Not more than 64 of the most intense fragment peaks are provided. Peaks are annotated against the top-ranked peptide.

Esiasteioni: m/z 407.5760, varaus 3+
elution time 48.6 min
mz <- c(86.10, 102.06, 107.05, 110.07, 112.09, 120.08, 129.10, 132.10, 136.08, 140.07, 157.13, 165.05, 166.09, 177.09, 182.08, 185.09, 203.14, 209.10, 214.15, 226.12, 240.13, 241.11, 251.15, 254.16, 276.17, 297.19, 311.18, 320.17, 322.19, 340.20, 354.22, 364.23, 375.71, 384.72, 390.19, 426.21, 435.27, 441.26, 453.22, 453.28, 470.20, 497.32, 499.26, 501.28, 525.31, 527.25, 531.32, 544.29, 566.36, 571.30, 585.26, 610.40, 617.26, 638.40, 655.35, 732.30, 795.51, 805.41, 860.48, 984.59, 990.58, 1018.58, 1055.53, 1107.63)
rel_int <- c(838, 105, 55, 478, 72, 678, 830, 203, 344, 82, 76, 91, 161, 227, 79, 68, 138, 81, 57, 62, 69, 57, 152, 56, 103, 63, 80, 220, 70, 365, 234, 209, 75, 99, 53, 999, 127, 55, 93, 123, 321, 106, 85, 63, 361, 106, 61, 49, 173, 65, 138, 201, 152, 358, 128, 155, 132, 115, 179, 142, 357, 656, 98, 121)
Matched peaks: 132.10 (y1) | 203.14 (y2) | 340.20 (y3) | 453.28 (y4) | 566.36 (y5) | 795.51 (y7) | 311.18 (b3) | 426.21 (b4) | 527.25 (b5) | 655.35 (b6) | 384.72 (b7(2+)) | 441.26 (b8(2+)) | 1018.58 (b9) | 322.19 (y3-H2O) | 435.27 (y4-H2O) | 375.71 (b7-H2O(2+)) | 501.28 (b9-NH3(2+)) | 499.26 (a5) | 990.58 (a9) | 209.10 (internal-HA) | 251.15 (internal-IH) | 254.16 (internal-PR) | 364.23 (internal-LIH) | 86.10 (L/I immonium) | 110.07 (H immonium) | 112.09 (R-NH3 immonium)
Rank 1: GPRDTKLIHAI
Posterior probability: 99%
Molecular formula: C54H93N17O15 | Theoretical neutral mass: 1219.7037 Da | Precursor error: +2.0 ppm | Share of listed intensity explained: 48% | Backbone bonds with an ion: 8 of 10 | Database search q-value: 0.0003 | Protein's organism: Homo sapiens | Precursor neutral mass: 1219.706 Da | Stretches of unproven order: G1-R3

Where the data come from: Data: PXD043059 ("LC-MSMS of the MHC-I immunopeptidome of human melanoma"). Source organism: Homo sapiens. Sample conditions: extract: MHC class I immunoprecipitated peptides. No protease was used to prepare these peptides. The instrument in this experiment was orbitrap.